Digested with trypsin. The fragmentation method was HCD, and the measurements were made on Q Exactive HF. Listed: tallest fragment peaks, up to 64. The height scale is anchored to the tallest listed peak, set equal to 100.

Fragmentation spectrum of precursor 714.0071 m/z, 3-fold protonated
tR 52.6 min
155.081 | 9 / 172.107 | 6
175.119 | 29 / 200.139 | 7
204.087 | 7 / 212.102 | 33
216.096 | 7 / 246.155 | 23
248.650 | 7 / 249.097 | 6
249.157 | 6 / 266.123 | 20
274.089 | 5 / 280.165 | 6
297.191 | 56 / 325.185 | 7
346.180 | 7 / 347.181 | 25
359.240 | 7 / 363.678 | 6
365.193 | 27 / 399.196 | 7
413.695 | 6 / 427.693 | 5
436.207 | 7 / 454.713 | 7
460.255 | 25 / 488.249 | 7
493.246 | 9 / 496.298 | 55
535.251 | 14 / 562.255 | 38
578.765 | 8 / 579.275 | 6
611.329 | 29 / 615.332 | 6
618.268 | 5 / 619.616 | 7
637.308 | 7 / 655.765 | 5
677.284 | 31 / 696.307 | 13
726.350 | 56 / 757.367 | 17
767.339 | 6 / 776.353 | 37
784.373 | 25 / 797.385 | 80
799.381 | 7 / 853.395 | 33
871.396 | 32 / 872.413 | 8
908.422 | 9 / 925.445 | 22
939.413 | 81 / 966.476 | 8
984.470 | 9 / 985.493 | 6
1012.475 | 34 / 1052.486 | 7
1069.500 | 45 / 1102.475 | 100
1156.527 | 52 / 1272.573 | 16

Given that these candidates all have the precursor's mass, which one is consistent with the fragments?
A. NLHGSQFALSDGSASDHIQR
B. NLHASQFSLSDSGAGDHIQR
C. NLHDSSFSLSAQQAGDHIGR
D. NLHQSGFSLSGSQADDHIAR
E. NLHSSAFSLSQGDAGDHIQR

NLHQSGFSLSGSQADDHIAR, listed as D. Matched b and y ions stand at 4 for A, 2 for B, 2 for C, 23 for D and 3 for E.

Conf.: confident, 99%
Peaks accounted for:
939.41 b18-NH3^2+
797.39 y7
726.35 y6
496.30 y4
1156.53 y11
1069.50 y10
1012.48 y9
853.40 b8-H2O
871.40 b8
611.33 y5
175.12 y1
365.19 b3
347.18 b3-H2O
784.37 b7
246.16 y2
925.45 y8
266.12 int HQ
535.25 y10^2+
493.25 b4
984.47 b9
908.42 y8-NH3
578.77 y11^2+
966.48 b9-H2O
454.71 y8-NH3^2+
436.21 b8^2+
399.20 y7^2+
200.14 a2
359.24 y3
637.31 b6
1052.49 y10-NH3
216.10 int QS
248.65 y4^2+
767.34 b7-NH3
363.68 y6^2+
427.69 b8-NH3^2+
Looks chimeric with: GPGLYYVDSEGNR/2 at m/z 713.83, with b2 155.08, b3 212.10, b4 325.19, y3 346.18, b5 488.25, y5 562.26, y6 677.28, y7 776.35, y9 1102.48, y11 1272.57